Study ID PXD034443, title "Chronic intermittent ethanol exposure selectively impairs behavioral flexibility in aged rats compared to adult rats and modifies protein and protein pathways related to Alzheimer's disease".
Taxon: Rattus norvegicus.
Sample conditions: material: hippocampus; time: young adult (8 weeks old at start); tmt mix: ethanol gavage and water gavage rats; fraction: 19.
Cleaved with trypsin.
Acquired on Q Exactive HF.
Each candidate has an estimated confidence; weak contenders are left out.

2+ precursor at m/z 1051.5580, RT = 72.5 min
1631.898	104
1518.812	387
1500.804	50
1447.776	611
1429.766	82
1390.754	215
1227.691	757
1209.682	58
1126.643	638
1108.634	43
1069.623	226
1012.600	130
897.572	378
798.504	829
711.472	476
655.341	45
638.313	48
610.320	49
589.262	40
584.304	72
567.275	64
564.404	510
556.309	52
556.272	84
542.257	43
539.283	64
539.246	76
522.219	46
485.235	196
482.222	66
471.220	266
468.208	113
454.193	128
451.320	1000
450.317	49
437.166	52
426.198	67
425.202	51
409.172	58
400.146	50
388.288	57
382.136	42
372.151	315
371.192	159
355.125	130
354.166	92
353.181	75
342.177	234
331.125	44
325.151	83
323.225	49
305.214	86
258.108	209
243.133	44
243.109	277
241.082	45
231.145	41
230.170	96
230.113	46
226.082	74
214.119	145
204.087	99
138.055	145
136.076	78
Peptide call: VNQELAGYTGGDVSFIK[TMTpro] (near certain)
Mods: a TMTpro tag on K17
Chemical formula: C88[13C]7H149N21[15N]2O30
Calculated mass: 2101.1016 Da
Mass error: -0.1 ppm
Explained intensity: 84%
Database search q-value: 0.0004
From protein: Sorting and assembly machinery component 50 homolog (Samm50, Q6AXV4)
Residues: 281-297
Protein's organism: Rattus norvegicus
Measured neutral mass: 2101.101 Da
Order taken from the database: V1-N2
Interpreted peaks: {"451.32": "y1", "564.40": "y2", "711.47": "y3", "798.50": "y4", "897.57": "y5", "1012.60": "y6", "1069.62": "y7", "1126.64": "y8", "1227.69": "y9", "1390.75": "y10", "1447.78": "y11", "1518.81": "y12", "1631.90": "y13", "214.12": "b2", "342.18": "b3", "471.22": "b4", "584.30": "b5", "655.34": "b6", "1108.63": "y8-H2O", "1209.68": "y9-H2O", "1429.77": "y11-H2O", "1500.80": "y12-H2O", "325.15": "b3-NH3", "454.19": "b4-NH3", "567.28": "b5-NH3", "638.31": "b6-NH3", "556.31": "a5", "230.11": "QE-CO internal", "243.11": "NQ internal", "243.13": "EL internal", "258.11": "QE internal", "331.13": "TGGD internal", "353.18": "QEL-H2O internal", "371.19": "QEL internal", "372.15": "NQE internal", "485.24": "NQEL internal", "136.08": "imm. Y", "305.21": "cleaved tag"}